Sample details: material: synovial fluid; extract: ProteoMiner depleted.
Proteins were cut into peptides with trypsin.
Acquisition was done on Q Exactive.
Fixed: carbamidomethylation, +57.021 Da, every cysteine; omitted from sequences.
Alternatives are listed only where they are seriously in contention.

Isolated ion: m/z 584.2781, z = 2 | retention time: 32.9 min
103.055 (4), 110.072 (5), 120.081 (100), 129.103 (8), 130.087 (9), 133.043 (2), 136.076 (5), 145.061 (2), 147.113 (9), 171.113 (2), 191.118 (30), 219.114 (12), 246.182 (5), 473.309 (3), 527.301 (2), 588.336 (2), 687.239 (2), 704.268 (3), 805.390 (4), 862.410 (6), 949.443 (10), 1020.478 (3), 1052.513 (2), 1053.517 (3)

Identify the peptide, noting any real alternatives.
FASGGCDNLVK
Certainty: very high
Lower-ranked matches: none in contention

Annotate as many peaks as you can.
immonium F 120.081
a2 191.118
b2 219.114
y9 949.443
y1-17 130.087
y1 147.113
y1-18 129.103
y8 862.410
y2 246.182
y7 805.390
y10 1020.478
y4 473.309
y5 588.336
SG internal 145.061
immonium C(cam) 133.043

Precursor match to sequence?
By calculation the m/z is 584.2768, which means an error of +2.3 ppm.

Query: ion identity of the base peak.
Ion immonium F is the peak at m/z 120.081: the immonium ion of phenylalanine.